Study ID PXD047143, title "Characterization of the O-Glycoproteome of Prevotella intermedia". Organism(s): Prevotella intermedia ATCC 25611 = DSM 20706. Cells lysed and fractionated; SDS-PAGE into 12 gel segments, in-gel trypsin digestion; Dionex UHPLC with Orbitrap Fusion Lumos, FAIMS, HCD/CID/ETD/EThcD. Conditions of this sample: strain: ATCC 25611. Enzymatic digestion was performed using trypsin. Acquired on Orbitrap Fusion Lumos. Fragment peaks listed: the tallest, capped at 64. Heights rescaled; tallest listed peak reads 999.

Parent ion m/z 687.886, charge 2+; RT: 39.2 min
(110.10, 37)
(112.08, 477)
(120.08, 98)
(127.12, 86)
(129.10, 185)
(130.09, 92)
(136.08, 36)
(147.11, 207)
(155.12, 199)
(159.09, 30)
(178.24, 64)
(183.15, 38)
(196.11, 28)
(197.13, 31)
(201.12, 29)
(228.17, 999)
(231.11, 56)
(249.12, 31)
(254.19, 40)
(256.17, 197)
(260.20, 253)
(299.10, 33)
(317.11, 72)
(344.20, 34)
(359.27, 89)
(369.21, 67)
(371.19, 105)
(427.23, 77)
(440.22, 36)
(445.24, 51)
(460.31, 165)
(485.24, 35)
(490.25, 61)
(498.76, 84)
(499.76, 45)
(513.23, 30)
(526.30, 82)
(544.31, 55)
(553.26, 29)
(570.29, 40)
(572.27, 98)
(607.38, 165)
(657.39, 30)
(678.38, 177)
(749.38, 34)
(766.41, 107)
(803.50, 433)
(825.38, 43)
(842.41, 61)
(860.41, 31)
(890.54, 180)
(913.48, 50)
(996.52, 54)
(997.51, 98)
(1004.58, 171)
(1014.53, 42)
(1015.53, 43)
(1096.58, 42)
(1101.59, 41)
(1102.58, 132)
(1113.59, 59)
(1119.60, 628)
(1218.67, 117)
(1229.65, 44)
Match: K[Formyl]VDNSPVFTVIK
Assignment confidence: 90%
Mods: formylation on K1
Bonds covered: 10 of 11
Precursor neutral mass: 1373.757 Da
Order not fixed by the main ion series: P6-V7
What each peak is:
m/z 120.08: Imm-F
m/z 129.10: a1
m/z 130.09: y1-NH3
m/z 147.11: y1
m/z 197.13: PV internal
m/z 201.12: TV internal
m/z 228.17: a2
m/z 231.11: FT-H2O internal
m/z 249.12: FT internal
m/z 256.17: b2
m/z 260.20: y2
m/z 299.10: DNS-H2O internal
m/z 317.11: DNS internal
m/z 344.20: PVF internal
m/z 359.27: y3
m/z 371.19: b3
m/z 445.24: PVFT internal
m/z 460.31: y4
m/z 485.24: b4
m/z 499.76: b9-H2O 2+
m/z 544.31: PVFTV internal
m/z 572.27: b5
m/z 607.38: y5
m/z 657.39: PVFTVI internal
m/z 803.50: y7
m/z 890.54: y8
m/z 1004.58: y9
m/z 1101.59: y10-H2O
m/z 1102.58: y10-NH3
m/z 1119.60: y10
m/z 1218.67: y11